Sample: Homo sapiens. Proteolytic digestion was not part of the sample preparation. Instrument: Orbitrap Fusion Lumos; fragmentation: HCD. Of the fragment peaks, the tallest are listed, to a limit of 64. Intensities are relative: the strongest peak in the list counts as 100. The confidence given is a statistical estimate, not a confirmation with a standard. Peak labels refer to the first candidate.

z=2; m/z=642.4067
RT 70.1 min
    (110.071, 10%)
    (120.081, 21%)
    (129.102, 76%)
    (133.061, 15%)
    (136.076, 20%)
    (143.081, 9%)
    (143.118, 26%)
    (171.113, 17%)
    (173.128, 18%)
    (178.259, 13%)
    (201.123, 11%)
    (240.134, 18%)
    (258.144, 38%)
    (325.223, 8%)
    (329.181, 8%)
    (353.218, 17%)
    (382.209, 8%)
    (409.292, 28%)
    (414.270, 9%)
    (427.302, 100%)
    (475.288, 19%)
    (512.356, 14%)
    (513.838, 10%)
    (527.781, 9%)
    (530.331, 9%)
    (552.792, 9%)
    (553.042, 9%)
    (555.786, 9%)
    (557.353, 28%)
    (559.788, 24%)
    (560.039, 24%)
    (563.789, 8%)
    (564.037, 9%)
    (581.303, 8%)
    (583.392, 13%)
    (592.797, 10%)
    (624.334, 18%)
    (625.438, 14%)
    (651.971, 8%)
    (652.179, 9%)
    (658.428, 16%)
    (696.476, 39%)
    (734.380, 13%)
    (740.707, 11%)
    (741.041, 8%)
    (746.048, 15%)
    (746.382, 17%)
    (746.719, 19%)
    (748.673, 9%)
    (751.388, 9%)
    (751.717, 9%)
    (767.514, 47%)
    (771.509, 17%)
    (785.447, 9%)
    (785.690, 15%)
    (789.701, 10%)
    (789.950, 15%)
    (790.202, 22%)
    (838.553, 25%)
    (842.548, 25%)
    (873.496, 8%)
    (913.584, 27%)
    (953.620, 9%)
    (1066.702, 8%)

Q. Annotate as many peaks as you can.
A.
a2 143.118
b2 171.113
b3-H2O 240.134
b3 258.144
b4-H2O 353.218
y11++ 513.838
y6 530.331
y12++ 557.353
y7 658.428
y8 771.509
y9 842.548
y10 913.584
b10 953.620
b11 1066.702

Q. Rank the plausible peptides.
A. GLSLAALKKALAAG
Confidence: 99%

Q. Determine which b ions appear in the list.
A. b2, b3, b10 and b11.

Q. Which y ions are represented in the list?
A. y6, y7, y8, y9, y10, y11 and y12.

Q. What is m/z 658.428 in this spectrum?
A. The peak at m/z 658.428 is assigned to y7, which represents the last 7 residues (KKALAAG), charge 1+.